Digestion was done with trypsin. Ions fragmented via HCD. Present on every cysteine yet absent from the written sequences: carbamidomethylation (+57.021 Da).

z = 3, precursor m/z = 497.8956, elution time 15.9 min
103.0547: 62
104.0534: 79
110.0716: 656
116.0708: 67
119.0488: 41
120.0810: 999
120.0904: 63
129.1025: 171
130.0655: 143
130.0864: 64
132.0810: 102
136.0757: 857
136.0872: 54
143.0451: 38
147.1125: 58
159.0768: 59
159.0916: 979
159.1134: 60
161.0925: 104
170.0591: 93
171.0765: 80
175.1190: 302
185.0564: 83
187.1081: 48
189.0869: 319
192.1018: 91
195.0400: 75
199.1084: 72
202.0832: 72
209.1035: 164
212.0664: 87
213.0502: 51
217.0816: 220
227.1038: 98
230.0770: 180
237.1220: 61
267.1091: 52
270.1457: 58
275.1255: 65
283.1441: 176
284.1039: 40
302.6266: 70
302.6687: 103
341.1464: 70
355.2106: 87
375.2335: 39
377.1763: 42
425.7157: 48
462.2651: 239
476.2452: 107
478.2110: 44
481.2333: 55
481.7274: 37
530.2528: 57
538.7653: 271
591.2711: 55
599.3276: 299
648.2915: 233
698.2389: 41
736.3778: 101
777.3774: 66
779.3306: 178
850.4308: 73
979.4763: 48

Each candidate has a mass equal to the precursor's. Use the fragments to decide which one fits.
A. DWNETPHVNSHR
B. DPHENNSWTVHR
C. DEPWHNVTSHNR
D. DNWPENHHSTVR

DNWPENHHSTVR, option D. The b and y ions that match come to 2 for A, 1 for B, 1 for C and 10 for D.

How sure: 99%
Annotation: 110.07 is Imm-H, 159.09 is Imm-W, 175.12 is y1, 202.08 is a2, 212.07 is b2-H2O, 213.05 is b2-NH3, 230.08 is b2, 341.15 is internal PEN, 375.23 is y3, 425.72 is y7^2, 462.27 is y4, 481.23 is y8-H2O^2, 481.73 is y8-NH3^2, 530.25 is y9-NH3^2, 538.77 is y9^2, 599.33 is y5, 736.38 is y6, 850.43 is y7, 979.48 is y8
Likely co-fragmented peptide: SEMGDVSDR (2+, m/z 498.21): 217.08 is b2, 377.18 is y3, 476.25 is y4, 591.27 is y5, 648.29 is y6, 779.33 is y7